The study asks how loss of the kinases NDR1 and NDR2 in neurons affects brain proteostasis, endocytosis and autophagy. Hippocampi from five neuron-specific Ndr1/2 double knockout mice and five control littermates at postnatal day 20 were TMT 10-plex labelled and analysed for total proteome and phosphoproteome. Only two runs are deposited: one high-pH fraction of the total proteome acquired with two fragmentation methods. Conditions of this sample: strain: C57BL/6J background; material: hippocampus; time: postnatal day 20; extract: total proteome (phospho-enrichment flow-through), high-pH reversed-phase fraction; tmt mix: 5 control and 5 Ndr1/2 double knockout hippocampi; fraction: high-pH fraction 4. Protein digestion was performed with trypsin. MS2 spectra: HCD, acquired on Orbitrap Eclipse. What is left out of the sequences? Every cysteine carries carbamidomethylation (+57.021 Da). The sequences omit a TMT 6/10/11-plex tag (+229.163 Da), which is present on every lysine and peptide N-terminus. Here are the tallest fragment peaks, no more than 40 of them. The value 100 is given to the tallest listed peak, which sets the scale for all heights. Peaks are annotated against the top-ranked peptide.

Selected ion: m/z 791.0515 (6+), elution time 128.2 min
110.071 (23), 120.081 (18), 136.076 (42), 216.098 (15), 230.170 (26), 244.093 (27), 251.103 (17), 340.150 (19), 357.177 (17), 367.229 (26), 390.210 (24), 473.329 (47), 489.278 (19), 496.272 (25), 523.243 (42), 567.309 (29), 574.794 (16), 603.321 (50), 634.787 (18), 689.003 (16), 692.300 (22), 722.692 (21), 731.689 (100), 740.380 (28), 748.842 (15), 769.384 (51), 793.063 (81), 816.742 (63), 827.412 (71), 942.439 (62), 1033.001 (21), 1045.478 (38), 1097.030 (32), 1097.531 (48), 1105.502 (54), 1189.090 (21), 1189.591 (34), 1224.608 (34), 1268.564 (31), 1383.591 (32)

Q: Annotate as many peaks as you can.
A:
y3 +NTR	390.210
y4 +V	489.278
y5 +N	603.321
y6 +H	740.380
y7 +S	827.412
y8 +D	942.439
y9 +Y	1105.502
y10 +Y	1268.564
y10²⁺	634.787
y11 +D	1383.591
y11²⁺	692.300
y12²⁺ +L	748.842
b1 +H	367.229
b2 +E	496.272
b3 +A	567.309
b7	1045.478
b7²⁺	523.243
b16²⁺	1033.001
b16³⁺	689.003
b17²⁺ +Q	1097.030
b17³⁺	731.689
b18³⁺ +I	769.384
b19²⁺ +A	1189.090
b19³⁺	793.063
b20²⁺ +A	1224.608
b20³⁺	816.742
NT internal	216.098
QD internal	244.093
VEQ internal	357.177
H immonium	110.071
F immonium	120.081
Y immonium	136.076
whole tag	230.170
b17²⁺ iso1	1097.531
b19²⁺ iso1	1189.591

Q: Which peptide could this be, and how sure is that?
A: HEAFESDLAAHQDRVEQIAAIAQELNELDYYDSHNVNTR
Reliability: 0.99

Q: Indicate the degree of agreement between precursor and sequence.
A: The deviation from the calculated m/z of 791.0513 is +0.2 ppm.